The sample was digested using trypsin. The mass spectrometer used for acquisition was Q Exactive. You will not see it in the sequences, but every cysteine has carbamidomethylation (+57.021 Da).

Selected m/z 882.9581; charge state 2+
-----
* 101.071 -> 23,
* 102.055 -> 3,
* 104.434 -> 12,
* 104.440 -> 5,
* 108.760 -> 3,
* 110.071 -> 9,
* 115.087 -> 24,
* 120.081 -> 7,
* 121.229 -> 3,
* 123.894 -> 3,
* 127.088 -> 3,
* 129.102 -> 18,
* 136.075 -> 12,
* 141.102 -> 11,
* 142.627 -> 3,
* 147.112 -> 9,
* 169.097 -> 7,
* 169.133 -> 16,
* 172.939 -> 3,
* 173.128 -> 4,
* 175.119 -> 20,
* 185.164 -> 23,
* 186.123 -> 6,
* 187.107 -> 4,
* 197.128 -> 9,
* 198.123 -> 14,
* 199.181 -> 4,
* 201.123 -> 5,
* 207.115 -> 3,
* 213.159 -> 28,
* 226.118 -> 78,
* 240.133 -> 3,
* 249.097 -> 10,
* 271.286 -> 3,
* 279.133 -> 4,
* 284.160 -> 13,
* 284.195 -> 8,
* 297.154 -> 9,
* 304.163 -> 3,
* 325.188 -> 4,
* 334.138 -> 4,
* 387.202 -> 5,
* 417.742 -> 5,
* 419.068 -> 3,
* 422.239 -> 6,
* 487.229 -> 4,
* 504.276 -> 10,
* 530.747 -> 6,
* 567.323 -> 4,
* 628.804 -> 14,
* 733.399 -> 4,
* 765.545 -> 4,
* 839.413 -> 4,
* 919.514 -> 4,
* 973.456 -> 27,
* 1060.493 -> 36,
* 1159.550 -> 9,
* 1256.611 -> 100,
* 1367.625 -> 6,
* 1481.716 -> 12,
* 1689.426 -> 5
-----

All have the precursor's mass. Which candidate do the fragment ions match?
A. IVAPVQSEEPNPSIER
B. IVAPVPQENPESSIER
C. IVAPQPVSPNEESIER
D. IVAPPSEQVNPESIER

Choice C (IVAPQPVSPNEESIER). The number of matched b and y ions is 6 for A, 8 for B, 13 for C and 6 for D.

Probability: 99%
Peak assignments:
| m/z | ion |
|---|---|
| 101.071 | Q immonium |
| 102.055 | E immonium |
| 141.102 | int(AP-CO) |
| 169.097 | int(AP) |
| 169.133 | int(PV-CO) |
| 173.128 | int(SI-CO) |
| 175.119 | y1 |
| 185.164 | a2 |
| 187.107 | int(VS) |
| 197.128 | int(PV) |
| 198.123 | int(PQ-CO) |
| 201.123 | int(SI) |
| 213.159 | b2 |
| 226.118 | int(PQ) |
| 284.160 | int(PVS) |
| 284.195 | b3 |
| 297.154 | int(APQ) |
| 304.163 | y2 |
| 325.188 | int(QPV) |
| 422.239 | int(PQPV) |
| 487.229 | y8²⁺ |
| 504.276 | y4 |
| 530.747 | y9²⁺ |
| 628.804 | y11²⁺ |
| 973.456 | y8 |
| 1060.493 | y9 |
| 1159.550 | y10 |
| 1256.611 | y11 |
| 1367.625 | y12-NH3 |
| 1481.716 | y13 |